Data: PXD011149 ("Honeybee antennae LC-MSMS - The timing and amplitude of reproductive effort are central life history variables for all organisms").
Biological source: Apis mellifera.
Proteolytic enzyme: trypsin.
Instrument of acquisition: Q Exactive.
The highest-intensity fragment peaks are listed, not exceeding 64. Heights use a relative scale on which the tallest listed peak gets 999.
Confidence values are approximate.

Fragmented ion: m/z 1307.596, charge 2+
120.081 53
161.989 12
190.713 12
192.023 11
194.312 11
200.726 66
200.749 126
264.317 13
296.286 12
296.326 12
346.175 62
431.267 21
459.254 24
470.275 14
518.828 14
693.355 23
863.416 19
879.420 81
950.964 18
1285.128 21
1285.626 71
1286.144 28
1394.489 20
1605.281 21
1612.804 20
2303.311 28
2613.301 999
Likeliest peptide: TPFIMGSEC[Carbamidomethyl]AGDIEQVGEGVENFK 60%; else other 40%
Observed mass: 2613.177 Da
Assigned peaks: imm(F) at 120.081; b3 at 346.175; a4 at 431.267; b4 at 459.254; y6 at 693.355; y8 at 879.420